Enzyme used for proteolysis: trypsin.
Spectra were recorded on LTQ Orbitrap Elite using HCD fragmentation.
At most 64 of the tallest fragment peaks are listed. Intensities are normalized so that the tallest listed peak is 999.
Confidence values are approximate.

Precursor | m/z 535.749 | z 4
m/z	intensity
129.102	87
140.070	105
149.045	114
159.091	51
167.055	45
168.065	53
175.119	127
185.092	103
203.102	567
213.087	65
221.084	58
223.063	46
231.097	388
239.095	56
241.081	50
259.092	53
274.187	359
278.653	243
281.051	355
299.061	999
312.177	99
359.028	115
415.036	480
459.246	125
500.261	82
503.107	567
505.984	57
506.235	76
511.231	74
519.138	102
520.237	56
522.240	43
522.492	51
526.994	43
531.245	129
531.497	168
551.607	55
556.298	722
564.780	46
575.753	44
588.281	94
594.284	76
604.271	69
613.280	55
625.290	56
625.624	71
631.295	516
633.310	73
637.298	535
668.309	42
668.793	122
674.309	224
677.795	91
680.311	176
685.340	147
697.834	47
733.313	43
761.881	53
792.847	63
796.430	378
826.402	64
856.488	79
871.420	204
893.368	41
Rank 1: TEEEEKEHEKWEPFHR - 99%
Mods: none
Molecular formula: C94H134N26O32
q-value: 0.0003
Neutral mass: 2138.967 Da
Fragment matches:
129.102	87	?
140.070	105	?
149.045	114	?
159.091	51	immonium W
167.055	45	?
168.065	53	?
175.119	127	y1
185.092	103	?
203.102	567	a2
213.087	65	b2-H2O
221.084	58	?
223.063	46	?
231.097	388	b2
239.095	56	?
241.081	50	int. EE-H2O
259.092	53	int. EE
274.187	359	?
278.653	243	y4(2+)
281.051	355	?
299.061	999	?
312.177	99	y2
359.028	115	?
415.036	480	?
459.246	125	y3
500.261	82	y7(2+)
503.107	567	?
505.984	57	?
506.235	76	?
511.231	74	int. EPFH
519.138	102	?
520.237	56	?
522.240	43	?
522.492	51	?
526.994	43	?
531.245	129	p-H2O(4+)
531.497	168	p-NH3(4+)
551.607	55	?
556.298	722	y4
564.780	46	y8(2+)
575.753	44	?
588.281	94	?
594.284	76	y13(3+)
604.271	69	?
613.280	55	?
625.290	56	?
625.624	71	?
631.295	516	?
633.310	73	y9(2+)
637.298	535	y14(3+)
668.309	42	y5-NH3
668.793	122	?
674.309	224	?
677.795	91	?
680.311	176	y15(3+)
685.340	147	y5
697.834	47	y10(2+)
733.313	43	?
761.881	53	y11(2+)
792.847	63	b12(2+)
796.430	378	?
826.402	64	y12(2+)
856.488	79	?
871.420	204	y6
893.368	41	?